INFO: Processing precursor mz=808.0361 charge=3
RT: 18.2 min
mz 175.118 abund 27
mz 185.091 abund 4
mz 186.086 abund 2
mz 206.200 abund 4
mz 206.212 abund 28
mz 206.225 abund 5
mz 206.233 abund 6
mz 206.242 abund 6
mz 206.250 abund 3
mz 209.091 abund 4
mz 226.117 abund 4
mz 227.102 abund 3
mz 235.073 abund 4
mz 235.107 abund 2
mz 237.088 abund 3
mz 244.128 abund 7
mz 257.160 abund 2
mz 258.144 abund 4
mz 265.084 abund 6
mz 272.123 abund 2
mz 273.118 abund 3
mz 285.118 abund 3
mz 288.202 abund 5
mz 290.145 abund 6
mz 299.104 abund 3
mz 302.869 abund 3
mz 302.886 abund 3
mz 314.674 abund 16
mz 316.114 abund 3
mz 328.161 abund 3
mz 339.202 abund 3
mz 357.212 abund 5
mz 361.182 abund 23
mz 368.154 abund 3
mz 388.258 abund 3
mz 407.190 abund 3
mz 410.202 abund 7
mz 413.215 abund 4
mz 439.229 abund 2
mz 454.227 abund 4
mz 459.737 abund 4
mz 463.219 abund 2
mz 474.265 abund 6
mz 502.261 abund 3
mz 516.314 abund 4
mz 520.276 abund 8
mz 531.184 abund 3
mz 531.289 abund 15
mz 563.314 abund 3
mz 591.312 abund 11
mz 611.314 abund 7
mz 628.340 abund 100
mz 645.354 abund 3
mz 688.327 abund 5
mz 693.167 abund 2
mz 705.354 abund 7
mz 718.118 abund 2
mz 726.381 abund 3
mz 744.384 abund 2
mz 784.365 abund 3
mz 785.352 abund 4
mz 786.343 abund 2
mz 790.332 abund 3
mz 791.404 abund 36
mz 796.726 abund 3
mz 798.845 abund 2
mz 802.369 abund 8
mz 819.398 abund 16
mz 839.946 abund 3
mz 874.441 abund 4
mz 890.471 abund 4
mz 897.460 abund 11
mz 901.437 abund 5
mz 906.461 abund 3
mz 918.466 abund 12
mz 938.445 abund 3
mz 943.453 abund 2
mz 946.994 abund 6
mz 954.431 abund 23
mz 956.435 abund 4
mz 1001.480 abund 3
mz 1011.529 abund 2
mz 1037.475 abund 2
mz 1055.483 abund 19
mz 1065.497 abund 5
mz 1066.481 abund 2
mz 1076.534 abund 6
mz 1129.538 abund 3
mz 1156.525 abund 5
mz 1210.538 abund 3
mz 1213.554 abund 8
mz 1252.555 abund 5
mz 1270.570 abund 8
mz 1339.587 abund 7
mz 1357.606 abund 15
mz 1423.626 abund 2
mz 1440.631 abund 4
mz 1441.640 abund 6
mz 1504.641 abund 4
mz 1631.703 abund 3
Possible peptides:
- KDLYANNVM[Oxidation]SGGTTM[Dioxidation]YPGIADR (fairly high)
Mods: oxidation on M9 and dioxidation on M15
Theoretical neutral mass: 2421.0941 Da
Share of listed intensity explained: 70%
Backbone bonds with an ion: 20 of 21
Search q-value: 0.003
Protein: Actin, alpha skeletal muscle (Acta1, P68134)
Location: 293-314
Taxon: Mus musculus
Stretches of unproven order: K1-D2
Interpreted peaks: 175.118 [y1], 186.086 [int(AN)], 226.117 [b2-H2O], 227.102 [b2-NH3], 235.073 [int(M[Oxidation]S)], 235.107 [int(YA)], 237.088 [int(TM[Dioxidation]-CO)], 244.128 [b2], 265.084 [int(TM[Dioxidation])], 273.118 [y2-NH3], 290.145 [y2], 314.674 [y6^2], 328.161 [int(NNV)], 339.202 [b3-H2O], 357.212 [b3], 361.182 [y3], 410.202 [b7^2], 454.227 [int(PGIAD)], 459.737 [b8^2], 463.219 [int(DLYA)], 474.265 [y4], 502.261 [b4-H2O], 520.276 [b4], 531.289 [y5], 563.314 [a5], 591.312 [b5], 611.314 [y6-NH3], 628.340 [y6], 688.327 [b6-NH3], 705.354 [b6], 791.404 [y7], 819.398 [b7], 890.471 [a8], 901.437 [b8-NH3], 918.466 [b8], 954.431 [y8], 1037.475 [y9-H2O], 1055.483 [y9], 1065.497 [b9], 1156.525 [y10], 1213.554 [y11], 1252.555 [y12-H2O], 1270.570 [y12], 1339.587 [y13-H2O], 1357.606 [y13], 1440.631 [y14-CH4SO], 1441.640 [y14-CH4SO 13C], 1504.641 [y14], 1631.703 [b15]

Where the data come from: The sample comes from Mus musculus. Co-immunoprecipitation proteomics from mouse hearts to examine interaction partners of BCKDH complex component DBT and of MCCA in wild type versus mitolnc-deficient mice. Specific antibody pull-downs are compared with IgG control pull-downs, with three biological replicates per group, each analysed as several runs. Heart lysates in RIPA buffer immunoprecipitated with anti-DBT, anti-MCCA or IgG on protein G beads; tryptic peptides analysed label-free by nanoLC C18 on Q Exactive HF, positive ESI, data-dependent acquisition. Experimental condition: genotype: wild type; treatment: anti-MCCA antibody pull-down. Proteins were digested with trypsin. Method used for fragmentation: HCD.